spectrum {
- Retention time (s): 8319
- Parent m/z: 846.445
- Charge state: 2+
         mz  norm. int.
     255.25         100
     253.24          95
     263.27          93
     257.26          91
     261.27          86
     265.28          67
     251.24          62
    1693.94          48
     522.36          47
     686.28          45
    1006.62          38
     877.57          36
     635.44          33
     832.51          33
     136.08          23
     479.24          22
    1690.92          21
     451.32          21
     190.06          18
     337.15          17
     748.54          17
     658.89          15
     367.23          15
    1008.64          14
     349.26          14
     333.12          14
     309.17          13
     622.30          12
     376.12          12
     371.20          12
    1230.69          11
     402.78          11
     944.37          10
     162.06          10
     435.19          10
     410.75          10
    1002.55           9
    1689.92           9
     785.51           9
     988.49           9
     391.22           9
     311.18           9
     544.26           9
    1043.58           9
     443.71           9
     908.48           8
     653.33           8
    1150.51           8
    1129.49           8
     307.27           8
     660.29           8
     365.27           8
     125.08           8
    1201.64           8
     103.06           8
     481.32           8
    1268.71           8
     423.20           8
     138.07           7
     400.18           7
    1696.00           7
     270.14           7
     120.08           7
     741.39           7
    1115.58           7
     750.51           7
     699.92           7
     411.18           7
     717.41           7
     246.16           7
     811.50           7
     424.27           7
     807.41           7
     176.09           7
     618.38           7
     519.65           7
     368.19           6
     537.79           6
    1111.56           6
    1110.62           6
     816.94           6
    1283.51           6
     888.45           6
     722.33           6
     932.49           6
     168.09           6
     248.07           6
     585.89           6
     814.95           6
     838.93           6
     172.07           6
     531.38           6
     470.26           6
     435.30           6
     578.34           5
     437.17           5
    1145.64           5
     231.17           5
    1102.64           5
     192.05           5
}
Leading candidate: (ac)-M(ox)EGPNVEELLAK(tmtpro) 0.99
Matched intensity: 18%
Backbone bonds with an ion: 8 of 11
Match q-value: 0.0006
Precursor neutral mass: 1690.875 Da
Order not fixed by the main ion series: E2-G3, P4-V6
Peak identities: a1 (162.06), b1 (190.06), b3 (376.12), y1 (451.32), y2 (522.36), y3 (635.44), y9^2 (658.89), b6 (686.28), y4 (748.54), y5 (877.57), b8 (944.37), y6 (1006.62)

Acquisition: Source species: Cricetulus griseus. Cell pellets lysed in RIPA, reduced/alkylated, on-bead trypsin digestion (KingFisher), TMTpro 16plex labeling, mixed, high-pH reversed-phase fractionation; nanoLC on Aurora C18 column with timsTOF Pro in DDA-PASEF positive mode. Sample details: run type: fraction series; strain: CHO-K1 GS; material: cells; extract: tryptic peptides, high pH reversed-phase fraction; fraction: fraction 2. Protease: trypsin. Run on timsTOF Pro.